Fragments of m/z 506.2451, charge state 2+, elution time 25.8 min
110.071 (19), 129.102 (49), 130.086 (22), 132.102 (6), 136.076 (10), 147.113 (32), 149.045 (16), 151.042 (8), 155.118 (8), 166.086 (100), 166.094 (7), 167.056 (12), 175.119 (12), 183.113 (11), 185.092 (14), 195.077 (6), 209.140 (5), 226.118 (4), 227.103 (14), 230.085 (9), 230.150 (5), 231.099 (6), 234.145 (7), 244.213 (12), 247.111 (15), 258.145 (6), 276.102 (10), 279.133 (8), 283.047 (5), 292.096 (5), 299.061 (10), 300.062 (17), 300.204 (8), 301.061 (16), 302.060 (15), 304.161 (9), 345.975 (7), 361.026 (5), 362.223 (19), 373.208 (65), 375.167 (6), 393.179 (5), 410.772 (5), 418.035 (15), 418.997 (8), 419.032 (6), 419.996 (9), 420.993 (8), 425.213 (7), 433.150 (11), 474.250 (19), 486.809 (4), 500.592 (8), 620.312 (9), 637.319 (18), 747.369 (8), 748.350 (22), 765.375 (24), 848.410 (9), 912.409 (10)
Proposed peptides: {"VM(+15.99)QYTPEK": "confident, 99%"}
Theoretical neutral mass: 1010.4743 Da; Mass error: +1.3 ppm; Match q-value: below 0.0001
Peak identities:
110.071 19 ?
129.102 49 y(1)-18
130.086 22 y(1)-17
132.102 6 ?
136.076 10 imm(Y)
147.113 32 y(1)
149.045 16 ?
151.042 8 ?
155.118 8 ?
166.086 100 ?
166.094 7 ?
167.056 12 ?
175.119 12 ?
183.113 11 b(2)-64
185.092 14 ?
195.077 6 ?
209.140 5 ?
226.118 4 ?
227.103 14 ?
230.085 9 ?
230.150 5 ?
231.099 6 ?
234.145 7 ?
244.213 12 ?
247.111 15 b(2)
258.145 6 y(2)-18
276.102 10 ?
279.133 8 ?
283.047 5 ?
292.096 5 ?
299.061 10 ?
300.062 17 ?
300.204 8 ?
301.061 16 ?
302.060 15 ?
304.161 9 ?
345.975 7 ?
361.026 5 ?
362.223 19 ?
373.208 65 y(3)
375.167 6 b(3)
393.179 5 int QYT
410.772 5 ?
418.035 15 ?
418.997 8 ?
419.032 6 ?
419.996 9 ?
420.993 8 ?
425.213 7 ?
433.150 11 ?
474.250 19 y(4)
486.809 4 ?
500.592 8 ?
620.312 9 ?
637.319 18 y(5)
747.369 8 y(6)-18
748.350 22 y(6)-17
765.375 24 y(6)
848.410 9 y(7)-64
912.409 10 y(7)

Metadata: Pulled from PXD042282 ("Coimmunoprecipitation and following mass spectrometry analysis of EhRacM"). Sample source (organism): Entamoeba histolytica HM-1:IMSS. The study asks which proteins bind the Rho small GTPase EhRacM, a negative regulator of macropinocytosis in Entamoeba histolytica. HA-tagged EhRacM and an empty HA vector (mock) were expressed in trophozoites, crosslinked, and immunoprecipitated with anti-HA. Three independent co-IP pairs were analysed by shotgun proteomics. Sample details: strain: HM-1:IMSS; material: trophozoites; genotype: HA-EhRacM overexpression; treatment: DSP crosslinking; medium: BIS medium; extract: anti-HA co-immunoprecipitation eluate. Peptides were produced with trypsin as the protease. The mass spectrometer was Orbitrap Fusion Lumos.